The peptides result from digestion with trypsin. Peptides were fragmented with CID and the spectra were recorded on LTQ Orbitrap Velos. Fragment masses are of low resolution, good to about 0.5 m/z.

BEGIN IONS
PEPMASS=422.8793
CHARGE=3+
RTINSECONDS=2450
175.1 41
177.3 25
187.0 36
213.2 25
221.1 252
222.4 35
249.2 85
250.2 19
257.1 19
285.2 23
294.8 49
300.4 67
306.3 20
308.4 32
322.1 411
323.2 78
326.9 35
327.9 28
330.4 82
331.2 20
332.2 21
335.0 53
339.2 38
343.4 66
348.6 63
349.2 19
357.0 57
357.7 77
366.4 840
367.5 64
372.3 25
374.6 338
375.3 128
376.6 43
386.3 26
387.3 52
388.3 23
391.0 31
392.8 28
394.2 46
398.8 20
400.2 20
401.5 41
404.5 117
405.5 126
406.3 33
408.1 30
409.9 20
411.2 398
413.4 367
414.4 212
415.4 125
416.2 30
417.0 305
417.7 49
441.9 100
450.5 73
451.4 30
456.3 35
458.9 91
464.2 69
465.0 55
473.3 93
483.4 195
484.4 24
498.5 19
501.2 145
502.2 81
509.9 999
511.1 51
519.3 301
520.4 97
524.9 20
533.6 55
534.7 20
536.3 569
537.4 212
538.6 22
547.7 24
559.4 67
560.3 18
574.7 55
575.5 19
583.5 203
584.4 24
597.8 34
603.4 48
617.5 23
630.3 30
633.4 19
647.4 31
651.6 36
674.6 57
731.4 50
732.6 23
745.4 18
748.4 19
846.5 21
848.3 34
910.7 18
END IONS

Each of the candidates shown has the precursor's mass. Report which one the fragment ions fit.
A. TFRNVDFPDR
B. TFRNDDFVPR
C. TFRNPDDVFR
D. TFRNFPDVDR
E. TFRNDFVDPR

Candidate C. Matched b and y fragment ions: 11 for A, 11 for B, 16 for C, 8 for D and 12 for E.

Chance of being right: 99%
Interpreted peaks: y1 175.1 | y2 322.1 | y4 536.3 | y6 748.4 | y6^2+ 374.6 | y8^2+ 509.9 | y9^2+ 583.5 | b2 249.2 | b4 519.3 | b6 731.4 | b6^2+ 366.4 | b8^2+ 473.3 | b3-H2O 387.3 | a2 221.1 | p-H2O^3+ 417.0 | b4 iso1 520.4 | y4 iso1 537.4